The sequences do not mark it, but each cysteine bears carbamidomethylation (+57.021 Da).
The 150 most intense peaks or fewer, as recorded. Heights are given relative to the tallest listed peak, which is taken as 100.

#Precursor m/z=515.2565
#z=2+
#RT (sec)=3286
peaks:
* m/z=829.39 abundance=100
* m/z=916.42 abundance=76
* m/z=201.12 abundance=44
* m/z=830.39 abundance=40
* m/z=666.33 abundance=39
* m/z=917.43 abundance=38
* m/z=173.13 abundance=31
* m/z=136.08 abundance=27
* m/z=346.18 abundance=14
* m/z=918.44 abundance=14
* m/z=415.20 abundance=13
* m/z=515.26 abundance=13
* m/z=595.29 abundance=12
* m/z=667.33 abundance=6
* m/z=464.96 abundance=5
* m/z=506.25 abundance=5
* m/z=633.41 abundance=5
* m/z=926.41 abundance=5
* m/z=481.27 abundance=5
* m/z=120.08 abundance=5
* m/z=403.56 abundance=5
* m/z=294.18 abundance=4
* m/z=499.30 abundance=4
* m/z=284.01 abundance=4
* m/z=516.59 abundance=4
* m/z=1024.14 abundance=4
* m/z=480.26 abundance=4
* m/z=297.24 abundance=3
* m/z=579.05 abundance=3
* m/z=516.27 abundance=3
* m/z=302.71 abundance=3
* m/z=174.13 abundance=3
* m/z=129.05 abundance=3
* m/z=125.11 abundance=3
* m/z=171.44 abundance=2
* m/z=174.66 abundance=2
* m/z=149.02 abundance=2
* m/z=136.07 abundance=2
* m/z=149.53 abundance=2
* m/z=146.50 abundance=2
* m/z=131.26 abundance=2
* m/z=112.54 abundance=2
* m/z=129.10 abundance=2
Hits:
1. LSYADWFK 99%
Modified residues: none | Theoretical neutral mass: 1028.4967 Da | Precursor mass error: +1.7 ppm | Backbone bonds with an ion: 6 of 7 | Neutral mass: 1028.498 Da
Labelled peaks:
120.08  imm(F)
129.10  y1-H2O
136.08  imm(Y)
173.13  a2
174.13  a2 M+1
201.12  b2
294.18  y2
346.18  b3-H2O
415.20  y6++
480.26  y3
506.25  precursor-H2O++
515.26  precursor++
595.29  y4
666.33  y5
667.33  y5 M+1
829.39  y6
830.39  y6 M+1
916.42  y7
917.43  y7 M+1

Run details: Organism(s): Homo sapiens. Precursor fragmentation: HCD.